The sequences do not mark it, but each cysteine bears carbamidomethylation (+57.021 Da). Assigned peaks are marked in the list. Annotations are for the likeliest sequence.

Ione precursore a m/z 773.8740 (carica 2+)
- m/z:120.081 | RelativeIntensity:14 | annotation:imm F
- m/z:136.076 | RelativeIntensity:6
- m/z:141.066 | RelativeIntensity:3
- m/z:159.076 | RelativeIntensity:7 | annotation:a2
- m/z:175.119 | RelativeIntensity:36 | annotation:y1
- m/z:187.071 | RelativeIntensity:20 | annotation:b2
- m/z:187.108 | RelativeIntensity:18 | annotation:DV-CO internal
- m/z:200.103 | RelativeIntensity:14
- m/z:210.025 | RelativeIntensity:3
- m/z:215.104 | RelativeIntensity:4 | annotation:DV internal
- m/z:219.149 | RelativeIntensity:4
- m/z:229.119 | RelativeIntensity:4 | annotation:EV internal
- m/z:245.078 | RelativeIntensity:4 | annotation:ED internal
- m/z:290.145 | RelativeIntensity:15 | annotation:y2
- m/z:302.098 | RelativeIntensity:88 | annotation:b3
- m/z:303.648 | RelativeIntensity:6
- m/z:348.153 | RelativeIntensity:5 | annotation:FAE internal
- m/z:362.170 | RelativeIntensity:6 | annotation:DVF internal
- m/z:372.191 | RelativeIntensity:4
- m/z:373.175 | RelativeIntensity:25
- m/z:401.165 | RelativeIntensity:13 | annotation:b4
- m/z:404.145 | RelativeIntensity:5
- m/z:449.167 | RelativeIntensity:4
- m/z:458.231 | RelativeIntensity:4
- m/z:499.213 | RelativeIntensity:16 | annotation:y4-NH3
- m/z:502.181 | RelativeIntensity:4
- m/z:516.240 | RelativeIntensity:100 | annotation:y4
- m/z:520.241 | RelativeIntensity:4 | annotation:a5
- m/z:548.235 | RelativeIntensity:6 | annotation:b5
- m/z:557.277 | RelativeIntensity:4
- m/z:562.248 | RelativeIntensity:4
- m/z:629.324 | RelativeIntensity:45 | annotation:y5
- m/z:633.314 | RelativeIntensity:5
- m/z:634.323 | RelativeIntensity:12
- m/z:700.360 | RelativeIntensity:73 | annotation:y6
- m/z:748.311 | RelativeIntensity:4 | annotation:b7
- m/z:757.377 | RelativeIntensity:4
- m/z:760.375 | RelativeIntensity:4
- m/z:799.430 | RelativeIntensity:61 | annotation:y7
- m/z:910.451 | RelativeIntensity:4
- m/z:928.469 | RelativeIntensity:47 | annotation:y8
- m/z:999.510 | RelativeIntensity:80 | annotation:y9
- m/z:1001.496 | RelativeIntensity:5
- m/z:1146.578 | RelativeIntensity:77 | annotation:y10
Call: GEDVFAEVALPEDR [99%]
PTMs: none
Chemical formula: C67H103N17O25
Calculated monoisotopic mass: 1545.7311 Da
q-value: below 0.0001
Source protein: 6-deoxyerythronolide-B synthase (RAM_03165, A0A9R0NR65)
Residues: 1077-1090
Order not fixed by the main ion series: G1-E2, P11-E12

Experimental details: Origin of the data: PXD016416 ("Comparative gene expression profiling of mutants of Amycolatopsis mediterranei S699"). The sample was taken from Amycolatopsis mediterranei S699. Proteins were cut into peptides with trypsin. Mass spectrometer used: Q Exactive.